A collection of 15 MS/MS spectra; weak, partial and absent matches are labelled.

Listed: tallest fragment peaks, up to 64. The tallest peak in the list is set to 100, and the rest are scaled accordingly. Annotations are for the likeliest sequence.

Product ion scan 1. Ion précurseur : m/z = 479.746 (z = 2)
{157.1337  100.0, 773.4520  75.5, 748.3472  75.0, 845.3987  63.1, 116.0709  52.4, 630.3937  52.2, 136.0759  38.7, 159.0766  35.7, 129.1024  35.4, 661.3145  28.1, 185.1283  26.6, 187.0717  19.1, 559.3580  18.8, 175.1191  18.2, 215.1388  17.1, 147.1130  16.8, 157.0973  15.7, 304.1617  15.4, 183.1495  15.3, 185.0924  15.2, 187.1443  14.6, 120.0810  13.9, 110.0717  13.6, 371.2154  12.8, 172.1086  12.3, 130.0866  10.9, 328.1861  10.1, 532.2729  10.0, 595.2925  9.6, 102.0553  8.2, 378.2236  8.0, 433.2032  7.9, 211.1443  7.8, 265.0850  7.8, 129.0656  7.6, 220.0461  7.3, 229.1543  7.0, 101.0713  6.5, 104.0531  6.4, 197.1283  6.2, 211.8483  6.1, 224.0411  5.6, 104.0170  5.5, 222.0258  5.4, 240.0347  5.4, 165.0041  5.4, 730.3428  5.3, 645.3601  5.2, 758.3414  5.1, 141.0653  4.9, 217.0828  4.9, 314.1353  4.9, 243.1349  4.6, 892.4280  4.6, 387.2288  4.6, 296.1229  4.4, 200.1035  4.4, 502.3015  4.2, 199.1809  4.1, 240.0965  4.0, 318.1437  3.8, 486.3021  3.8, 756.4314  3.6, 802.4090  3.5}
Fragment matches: none
Best hit: not identified

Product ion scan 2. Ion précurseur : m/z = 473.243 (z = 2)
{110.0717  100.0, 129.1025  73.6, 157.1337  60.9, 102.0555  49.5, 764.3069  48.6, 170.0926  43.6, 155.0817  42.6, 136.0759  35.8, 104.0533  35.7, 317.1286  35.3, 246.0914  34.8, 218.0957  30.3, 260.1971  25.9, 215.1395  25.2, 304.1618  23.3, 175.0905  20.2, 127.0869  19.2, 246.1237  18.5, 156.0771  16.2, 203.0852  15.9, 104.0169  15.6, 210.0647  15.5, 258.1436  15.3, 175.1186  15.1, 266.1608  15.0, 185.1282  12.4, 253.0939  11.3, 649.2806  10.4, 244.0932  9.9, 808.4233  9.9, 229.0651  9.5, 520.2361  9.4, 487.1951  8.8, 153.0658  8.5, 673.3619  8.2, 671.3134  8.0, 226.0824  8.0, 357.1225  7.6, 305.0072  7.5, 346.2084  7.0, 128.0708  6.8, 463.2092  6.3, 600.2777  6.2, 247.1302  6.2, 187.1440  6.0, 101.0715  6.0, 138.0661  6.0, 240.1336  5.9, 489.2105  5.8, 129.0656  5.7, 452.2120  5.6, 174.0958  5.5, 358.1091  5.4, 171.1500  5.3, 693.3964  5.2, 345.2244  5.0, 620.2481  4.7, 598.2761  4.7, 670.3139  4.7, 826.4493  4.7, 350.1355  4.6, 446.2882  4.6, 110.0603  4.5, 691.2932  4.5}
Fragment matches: 346.2084 [y3 +AQK], 693.3964 [y6 +AYL], 808.4233 [y7 +N(+0.98)], 253.0939 [b2 +HN(+0.98)], 487.1951 [b4 +AY], 600.2777 [b5 +L], 671.3134 [b6 +A], 129.1025 [y1-18], 258.1436 [y2-17], 101.0715 [immonium Q], 110.0717 [immonium H], 136.0759 [immonium Y]
Best hit: HN(+0.98)AYLAQK
Match confidence: 70%
Could also be: anything else - 30%

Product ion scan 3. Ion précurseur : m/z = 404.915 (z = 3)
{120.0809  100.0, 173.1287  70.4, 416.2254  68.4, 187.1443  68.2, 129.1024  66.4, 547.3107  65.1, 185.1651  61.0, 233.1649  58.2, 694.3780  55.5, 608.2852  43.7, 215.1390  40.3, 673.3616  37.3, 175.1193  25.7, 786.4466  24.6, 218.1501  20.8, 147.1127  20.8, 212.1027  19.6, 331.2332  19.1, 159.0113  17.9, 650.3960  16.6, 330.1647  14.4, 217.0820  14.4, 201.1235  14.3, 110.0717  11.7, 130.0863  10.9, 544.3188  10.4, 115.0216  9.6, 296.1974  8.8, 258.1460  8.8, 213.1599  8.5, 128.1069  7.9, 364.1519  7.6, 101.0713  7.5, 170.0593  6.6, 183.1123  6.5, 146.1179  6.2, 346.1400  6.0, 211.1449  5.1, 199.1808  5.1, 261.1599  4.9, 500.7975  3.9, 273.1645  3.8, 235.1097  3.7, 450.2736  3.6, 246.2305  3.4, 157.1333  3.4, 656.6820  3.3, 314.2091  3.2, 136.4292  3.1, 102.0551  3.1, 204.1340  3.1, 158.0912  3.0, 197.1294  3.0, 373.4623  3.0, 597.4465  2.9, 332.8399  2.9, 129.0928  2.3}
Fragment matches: none
Best hit: no peptide assigned

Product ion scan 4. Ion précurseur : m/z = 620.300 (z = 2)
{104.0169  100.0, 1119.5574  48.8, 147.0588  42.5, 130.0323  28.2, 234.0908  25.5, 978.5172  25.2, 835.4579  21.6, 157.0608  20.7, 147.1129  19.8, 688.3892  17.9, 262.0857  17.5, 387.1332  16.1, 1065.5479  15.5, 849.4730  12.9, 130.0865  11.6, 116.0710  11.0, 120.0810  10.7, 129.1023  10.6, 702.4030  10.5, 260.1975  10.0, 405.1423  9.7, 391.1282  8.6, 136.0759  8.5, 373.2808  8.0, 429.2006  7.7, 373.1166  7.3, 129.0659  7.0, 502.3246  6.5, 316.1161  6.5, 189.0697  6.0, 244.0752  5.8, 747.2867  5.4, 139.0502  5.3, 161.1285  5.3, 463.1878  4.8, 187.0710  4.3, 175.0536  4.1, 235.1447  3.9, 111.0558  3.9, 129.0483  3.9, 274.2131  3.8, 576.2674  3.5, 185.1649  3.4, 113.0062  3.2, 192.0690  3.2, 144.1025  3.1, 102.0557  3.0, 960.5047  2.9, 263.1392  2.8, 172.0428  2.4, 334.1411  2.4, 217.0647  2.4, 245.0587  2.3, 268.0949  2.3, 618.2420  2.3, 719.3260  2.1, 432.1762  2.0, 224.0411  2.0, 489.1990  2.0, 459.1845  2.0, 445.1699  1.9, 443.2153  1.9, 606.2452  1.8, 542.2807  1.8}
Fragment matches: 147.1129 [y1 +K], 260.1975 [y2 +I], 373.2808 [y3 +L], 502.3246 [y4 +E], 688.3892 [y6 +GE], 835.4579 [y7 +F], 978.5172 [y8 +E[+14.0157]], 1065.5479 [y9 +S], 262.0857 [b2 +C[+71.0371]S], 405.1423 [b3 +E[+14.0157]], 129.1023 [y1-18], 130.0865 [y1-17], 960.5047 [y8-18], 244.0752 [b2-18], 387.1332 [b3-18], 147.0588 [a1], 234.0908 [a2], 187.0710 [int GE], 316.1161 [int GEE], 334.1411 [int FGE], 429.2006 [int GEEL], 102.0557 [immonium E], 120.0810 [immonium F]
Best hit: C[+71.0371]SE[+14.0157]FGEELIK
Match confidence: 30%
Could also be: C[+71.0371]SEFGE[+14.0157]ELIK - 5%; anything else - 65%

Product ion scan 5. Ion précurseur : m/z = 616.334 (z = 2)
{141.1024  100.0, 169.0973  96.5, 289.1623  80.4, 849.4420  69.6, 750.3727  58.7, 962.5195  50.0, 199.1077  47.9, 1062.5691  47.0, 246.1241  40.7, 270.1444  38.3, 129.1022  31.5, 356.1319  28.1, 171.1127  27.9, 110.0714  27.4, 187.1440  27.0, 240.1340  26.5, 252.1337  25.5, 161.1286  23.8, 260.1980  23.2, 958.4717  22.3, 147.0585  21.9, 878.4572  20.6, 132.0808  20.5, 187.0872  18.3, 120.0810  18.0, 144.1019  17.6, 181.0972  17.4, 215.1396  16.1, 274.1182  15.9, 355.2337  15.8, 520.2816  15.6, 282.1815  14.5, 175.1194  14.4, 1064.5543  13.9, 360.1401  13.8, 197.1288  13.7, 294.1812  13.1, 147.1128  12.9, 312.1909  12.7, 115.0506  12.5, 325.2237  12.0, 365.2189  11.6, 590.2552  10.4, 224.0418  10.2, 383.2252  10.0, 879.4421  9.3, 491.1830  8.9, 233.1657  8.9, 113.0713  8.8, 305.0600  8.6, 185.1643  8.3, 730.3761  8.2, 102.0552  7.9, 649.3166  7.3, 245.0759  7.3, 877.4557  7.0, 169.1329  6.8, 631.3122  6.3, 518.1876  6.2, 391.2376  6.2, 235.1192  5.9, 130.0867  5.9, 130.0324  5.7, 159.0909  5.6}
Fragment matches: none
Best hit: no reliable match

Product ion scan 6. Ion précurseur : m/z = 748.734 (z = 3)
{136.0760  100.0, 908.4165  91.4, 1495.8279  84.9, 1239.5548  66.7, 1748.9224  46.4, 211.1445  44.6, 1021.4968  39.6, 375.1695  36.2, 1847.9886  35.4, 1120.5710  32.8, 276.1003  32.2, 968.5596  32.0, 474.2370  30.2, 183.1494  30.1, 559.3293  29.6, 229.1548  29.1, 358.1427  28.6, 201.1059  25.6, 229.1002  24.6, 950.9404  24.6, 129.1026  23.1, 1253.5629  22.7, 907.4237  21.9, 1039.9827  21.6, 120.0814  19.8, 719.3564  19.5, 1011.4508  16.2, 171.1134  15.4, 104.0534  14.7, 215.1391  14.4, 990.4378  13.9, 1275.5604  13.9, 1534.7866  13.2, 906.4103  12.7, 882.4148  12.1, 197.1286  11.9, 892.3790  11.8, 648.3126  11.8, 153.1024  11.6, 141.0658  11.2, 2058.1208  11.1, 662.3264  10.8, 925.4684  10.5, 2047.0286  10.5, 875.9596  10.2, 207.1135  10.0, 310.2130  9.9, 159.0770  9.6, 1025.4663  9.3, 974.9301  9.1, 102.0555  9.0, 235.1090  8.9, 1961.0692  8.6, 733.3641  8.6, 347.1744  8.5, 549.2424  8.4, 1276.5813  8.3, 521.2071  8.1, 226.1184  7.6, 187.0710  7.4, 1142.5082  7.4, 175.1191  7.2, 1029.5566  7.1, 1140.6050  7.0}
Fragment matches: 1534.7866 [y13], 1748.9224 [y15 +TL], 1847.9886 [y16 +V], 1961.0692 [y17 +L], 2058.1208 [y18 +P], 1029.5566 [y18^2], 187.0710 [b2 +GE], 129.1026 [y1-18], 159.0770 [a2], 102.0555 [immonium E], 136.0760 [immonium Y]
Best hit: GEPLVTLYANRE(+14.02)NVDEVIAK
Match confidence: 10%
Could also be: GEPLVTLYANRENVDE(+14.02)VIAK - 10%; GEPLVTLYANR(+14.02)ENVDEVIAK - 5%; GEPLVTLYANRENVD(+14.02)EVIAK - 5%; anything else - 70%

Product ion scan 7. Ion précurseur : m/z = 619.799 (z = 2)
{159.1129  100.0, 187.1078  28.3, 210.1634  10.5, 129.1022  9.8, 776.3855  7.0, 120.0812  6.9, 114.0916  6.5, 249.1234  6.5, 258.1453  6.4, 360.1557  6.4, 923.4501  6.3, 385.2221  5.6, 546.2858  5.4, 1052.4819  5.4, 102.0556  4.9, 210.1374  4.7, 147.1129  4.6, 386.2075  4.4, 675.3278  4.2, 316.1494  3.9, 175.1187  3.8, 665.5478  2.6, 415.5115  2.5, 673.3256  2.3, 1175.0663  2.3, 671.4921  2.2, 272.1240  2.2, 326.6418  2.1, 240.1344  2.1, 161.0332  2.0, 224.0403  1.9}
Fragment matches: 147.1129 [y1 +K], 546.2858 [y4 +E(+14.02)QQ], 675.3278 [y5 +E], 776.3855 [y6 +T], 923.4501 [y7 +F], 1052.4819 [y8 +E], 187.1078 [b2 +SV], 316.1494 [b3 +E], 129.1022 [y1-18], 258.1453 [y2-17], 385.2221 [y3-18], 386.2075 [y3-17], 159.1129 [a2], 249.1234 [int FT], 272.1240 [int E(+14.02)Q], 102.0556 [immonium E], 120.0812 [immonium F]
Best hit: SVEFTEE(+14.02)QQK
Match confidence: 85%
Could also be: anything else - 15%

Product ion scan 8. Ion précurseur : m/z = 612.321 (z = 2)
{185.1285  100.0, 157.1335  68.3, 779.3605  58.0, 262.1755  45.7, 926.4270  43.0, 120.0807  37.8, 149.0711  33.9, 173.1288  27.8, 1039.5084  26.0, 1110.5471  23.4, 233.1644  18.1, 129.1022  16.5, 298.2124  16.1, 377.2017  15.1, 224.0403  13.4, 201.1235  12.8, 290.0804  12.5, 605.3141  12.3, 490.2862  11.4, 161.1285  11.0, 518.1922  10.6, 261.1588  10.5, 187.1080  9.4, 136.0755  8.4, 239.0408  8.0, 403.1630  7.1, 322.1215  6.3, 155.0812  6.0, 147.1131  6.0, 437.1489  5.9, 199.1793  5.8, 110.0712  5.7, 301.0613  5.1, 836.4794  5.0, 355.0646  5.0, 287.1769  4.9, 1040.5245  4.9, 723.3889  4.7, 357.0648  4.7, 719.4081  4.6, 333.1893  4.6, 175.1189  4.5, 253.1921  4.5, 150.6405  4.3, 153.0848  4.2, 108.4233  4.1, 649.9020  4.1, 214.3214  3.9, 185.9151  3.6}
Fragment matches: none
Best hit: not identified

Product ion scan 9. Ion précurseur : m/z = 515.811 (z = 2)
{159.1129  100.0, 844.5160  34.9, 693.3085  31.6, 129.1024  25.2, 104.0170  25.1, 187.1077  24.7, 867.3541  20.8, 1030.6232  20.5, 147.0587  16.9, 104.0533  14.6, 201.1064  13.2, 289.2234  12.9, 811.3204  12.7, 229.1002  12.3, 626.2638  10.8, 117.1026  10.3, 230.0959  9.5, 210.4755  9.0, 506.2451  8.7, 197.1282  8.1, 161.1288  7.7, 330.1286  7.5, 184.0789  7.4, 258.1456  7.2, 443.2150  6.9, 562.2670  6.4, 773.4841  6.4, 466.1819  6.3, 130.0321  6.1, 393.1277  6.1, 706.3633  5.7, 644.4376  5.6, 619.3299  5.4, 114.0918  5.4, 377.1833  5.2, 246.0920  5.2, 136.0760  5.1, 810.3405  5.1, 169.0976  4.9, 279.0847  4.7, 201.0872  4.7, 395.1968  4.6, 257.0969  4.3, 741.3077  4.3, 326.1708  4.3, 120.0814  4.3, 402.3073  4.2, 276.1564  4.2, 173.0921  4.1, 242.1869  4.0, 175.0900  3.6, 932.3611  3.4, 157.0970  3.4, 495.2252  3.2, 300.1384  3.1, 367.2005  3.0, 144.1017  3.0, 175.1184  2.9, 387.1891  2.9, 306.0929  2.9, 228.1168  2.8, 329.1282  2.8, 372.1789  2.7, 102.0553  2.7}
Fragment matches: 289.2234 [y2 +K(+14.02)K], 402.3073 [y3 +I], 644.4376 [y5 +EI], 773.4841 [y6 +E], 844.5160 [y7 +A], 187.1077 [b2 +SV], 258.1456 [b3 +A], 387.1891 [b4 +E], 129.1024 [y1-18], 169.0976 [b2-18], 159.1129 [a2], 1030.6232 [parent], 330.1286 [int AEE], 372.1789 [int EEI], 443.2150 [int AEEI], 102.0553 [immonium E]
Best hit: SVAEEIIK(+14.02)K
Match confidence: 50%
Could also be: SVAEEIIKK(+14.02) - 40%

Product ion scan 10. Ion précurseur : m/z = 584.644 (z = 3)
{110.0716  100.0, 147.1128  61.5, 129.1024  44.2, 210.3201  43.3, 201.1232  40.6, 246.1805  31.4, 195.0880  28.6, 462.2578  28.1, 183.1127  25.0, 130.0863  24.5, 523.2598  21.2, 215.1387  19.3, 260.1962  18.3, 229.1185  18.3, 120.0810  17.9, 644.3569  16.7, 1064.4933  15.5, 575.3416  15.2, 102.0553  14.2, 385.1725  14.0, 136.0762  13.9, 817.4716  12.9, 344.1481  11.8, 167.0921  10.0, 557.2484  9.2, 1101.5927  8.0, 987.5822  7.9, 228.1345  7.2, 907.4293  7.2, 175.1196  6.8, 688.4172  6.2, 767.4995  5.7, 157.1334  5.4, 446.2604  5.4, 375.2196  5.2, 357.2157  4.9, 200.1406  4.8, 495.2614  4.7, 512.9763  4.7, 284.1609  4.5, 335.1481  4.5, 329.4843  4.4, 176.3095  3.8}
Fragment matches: none
Best hit: no peptide assigned

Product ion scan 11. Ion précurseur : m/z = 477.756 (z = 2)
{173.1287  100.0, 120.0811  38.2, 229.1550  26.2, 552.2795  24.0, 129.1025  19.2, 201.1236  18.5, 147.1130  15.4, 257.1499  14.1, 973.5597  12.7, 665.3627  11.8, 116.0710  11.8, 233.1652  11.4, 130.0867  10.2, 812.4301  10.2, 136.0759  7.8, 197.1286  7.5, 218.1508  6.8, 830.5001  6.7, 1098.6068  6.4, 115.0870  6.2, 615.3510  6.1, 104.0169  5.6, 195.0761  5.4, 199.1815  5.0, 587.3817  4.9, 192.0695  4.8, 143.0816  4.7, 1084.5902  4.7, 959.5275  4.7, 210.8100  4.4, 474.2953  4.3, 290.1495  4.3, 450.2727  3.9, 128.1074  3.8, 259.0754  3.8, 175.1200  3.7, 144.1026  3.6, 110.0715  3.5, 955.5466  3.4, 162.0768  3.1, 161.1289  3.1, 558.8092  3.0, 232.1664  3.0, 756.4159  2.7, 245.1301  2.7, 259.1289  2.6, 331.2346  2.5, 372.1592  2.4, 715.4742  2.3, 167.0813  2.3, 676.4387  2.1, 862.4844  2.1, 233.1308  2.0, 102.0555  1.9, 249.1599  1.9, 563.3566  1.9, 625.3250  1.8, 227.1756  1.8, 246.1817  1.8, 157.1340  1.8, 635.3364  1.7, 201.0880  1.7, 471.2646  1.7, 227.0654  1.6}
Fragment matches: none
Best hit: unidentified

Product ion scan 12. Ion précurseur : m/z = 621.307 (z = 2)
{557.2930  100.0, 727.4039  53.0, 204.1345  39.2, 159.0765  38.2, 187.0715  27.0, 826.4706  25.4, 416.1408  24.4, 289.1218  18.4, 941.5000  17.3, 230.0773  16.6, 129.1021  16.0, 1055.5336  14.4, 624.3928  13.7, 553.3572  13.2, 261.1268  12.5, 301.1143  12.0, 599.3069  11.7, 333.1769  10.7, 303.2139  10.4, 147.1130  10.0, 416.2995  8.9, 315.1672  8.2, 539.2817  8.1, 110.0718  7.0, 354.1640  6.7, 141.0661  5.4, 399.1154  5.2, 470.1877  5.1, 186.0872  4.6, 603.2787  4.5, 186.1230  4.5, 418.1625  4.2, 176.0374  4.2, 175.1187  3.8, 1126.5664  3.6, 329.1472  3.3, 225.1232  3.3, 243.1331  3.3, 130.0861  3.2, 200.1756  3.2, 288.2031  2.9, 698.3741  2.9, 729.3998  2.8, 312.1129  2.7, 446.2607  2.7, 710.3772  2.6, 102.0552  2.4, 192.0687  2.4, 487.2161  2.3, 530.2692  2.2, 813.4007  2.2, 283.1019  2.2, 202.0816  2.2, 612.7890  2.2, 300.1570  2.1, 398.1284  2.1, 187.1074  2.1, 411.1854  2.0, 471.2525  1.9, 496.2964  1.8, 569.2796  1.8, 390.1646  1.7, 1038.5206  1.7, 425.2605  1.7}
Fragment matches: 147.1130 [y1 +K], 303.2139 [y2 +R], 416.2995 [y3 +I], 553.3572 [y4 +H], 624.3928 [y5 +A], 727.4039 [y6 +C], 826.4706 [y7 +V], 941.5000 [y8 +D], 471.2525 [y8^2], 1055.5336 [y9 +N], 187.0715 [b2 +DA], 301.1143 [b3 +N], 416.1408 [b4 +D], 129.1021 [y1-18], 130.0861 [y1-17], 710.3772 [y6-17], 1038.5206 [y9-17], 283.1019 [b3-18], 398.1284 [b4-18], 399.1154 [b4-17], 159.0765 [a2], 612.7890 [parent-17^2], 186.0872 [int AN], 202.0816 [int ND-28], 230.0773 [int ND], 312.1129 [int CAH], 329.1472 [int NDV], 110.0718 [immonium H]
Best hit: DANDVCAHIRK
Match confidence: 90%

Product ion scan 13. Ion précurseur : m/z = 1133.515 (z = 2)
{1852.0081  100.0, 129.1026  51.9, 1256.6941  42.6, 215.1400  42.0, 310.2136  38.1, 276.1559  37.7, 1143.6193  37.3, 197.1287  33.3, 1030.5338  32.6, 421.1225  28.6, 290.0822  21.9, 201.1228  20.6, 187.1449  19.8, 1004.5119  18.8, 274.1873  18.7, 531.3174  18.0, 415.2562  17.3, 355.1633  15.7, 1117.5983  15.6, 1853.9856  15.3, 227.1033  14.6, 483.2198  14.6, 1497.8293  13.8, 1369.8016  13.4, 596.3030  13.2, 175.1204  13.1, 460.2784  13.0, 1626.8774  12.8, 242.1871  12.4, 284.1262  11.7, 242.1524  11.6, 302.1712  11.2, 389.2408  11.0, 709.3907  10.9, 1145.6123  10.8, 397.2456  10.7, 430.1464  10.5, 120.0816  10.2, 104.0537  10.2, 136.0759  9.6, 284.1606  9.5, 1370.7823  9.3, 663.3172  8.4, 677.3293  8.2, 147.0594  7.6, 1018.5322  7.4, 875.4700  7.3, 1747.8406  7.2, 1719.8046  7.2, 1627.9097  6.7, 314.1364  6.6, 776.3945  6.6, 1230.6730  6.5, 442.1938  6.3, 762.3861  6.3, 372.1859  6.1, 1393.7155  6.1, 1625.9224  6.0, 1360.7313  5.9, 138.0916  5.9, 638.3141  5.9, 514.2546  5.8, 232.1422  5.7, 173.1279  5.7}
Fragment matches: none
Best hit: unassigned

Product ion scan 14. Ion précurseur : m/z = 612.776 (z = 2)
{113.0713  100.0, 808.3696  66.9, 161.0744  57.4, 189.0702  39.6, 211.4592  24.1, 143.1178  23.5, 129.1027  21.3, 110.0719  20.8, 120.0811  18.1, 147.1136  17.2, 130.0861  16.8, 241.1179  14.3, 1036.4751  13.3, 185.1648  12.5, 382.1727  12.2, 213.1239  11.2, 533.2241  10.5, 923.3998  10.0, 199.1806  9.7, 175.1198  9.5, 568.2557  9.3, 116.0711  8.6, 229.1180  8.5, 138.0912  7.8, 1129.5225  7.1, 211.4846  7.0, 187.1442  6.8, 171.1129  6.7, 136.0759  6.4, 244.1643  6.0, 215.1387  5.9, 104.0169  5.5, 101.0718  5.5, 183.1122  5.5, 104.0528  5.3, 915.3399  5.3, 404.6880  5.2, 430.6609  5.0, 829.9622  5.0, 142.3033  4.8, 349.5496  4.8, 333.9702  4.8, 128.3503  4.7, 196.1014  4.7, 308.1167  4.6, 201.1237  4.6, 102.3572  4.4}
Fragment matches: 147.1136 [y1 +K], 568.2557 [y4 +YEE], 808.3696 [y6 +PE(+14.02)], 404.6880 [y6^2], 923.3998 [y7 +D], 1036.4751 [y8 +L], 189.0702 [b2 +GM], 129.1027 [y1-18], 130.0861 [y1-17], 161.0744 [a2], 533.2241 [int PE(+14.02)YE], 104.0528 [immonium M], 136.0759 [immonium Y]
Best hit: GMLDPE(+14.02)YEEK
Match confidence: 75%
Could also be: GMLDPEYE(+14.02)EK - 5%; GMLDPEYEE(+14.02)K - 5%

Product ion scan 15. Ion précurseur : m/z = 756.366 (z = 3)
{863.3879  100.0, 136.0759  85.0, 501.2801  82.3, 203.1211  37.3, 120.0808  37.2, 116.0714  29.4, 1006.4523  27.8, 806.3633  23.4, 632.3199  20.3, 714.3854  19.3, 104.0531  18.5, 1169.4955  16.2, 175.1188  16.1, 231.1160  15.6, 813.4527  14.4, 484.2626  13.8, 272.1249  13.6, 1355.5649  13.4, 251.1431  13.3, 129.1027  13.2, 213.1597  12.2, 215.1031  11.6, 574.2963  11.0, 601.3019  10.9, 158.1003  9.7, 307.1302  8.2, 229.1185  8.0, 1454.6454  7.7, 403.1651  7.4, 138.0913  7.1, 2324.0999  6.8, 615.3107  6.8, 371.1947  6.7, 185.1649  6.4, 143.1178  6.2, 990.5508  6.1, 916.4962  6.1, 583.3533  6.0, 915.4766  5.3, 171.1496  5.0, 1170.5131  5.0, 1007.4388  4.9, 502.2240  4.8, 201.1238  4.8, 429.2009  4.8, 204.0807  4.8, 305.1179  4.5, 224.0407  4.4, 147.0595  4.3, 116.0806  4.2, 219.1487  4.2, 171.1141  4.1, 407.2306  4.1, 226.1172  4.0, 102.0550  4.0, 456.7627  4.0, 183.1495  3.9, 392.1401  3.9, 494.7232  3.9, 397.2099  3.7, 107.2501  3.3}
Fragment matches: 175.1188 [y1 +R], 501.2801 [y4 +PQT], 251.1431 [y4^2], 632.3199 [y5 +M], 806.3633 [y6 +C[+71.0371]], 863.3879 [y7 +G], 1006.4523 [y8 +E[+14.0157]], 1169.4955 [y9 +Y], 1355.5649 [y11 +DA], 1454.6454 [y12 +V], 231.1160 [b2 +MV], 403.1651 [b4 +DG], 601.3019 [b6 +VV], 714.3854 [b7 +L], 813.4527 [b8 +V], 494.7232 [y8-18^2], 203.1211 [a2], 185.1649 [int VL-28], 213.1597 [int VL], 215.1031 [int VD], 226.1172 [int PQ], 272.1249 [int VDG], 307.1302 [int YE[+14.0157]], 371.1947 [int VDGV], 104.0531 [immonium M], 136.0759 [immonium Y]
Best hit: MVDGVVLVVDAYE[+14.0157]GC[+71.0371]MPQTR
Match confidence: 40%
Could also be: anything else - 60%

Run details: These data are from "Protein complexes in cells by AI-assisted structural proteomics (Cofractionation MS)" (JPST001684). Origin (species): Bacillus subtilis subsp. subtilis str. 168. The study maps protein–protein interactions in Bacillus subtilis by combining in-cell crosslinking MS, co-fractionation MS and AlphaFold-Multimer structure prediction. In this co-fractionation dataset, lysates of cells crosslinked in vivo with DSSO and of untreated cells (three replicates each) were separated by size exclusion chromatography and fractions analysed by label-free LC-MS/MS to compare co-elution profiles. The digesting enzyme was trypsin. MS used: Q Exactive.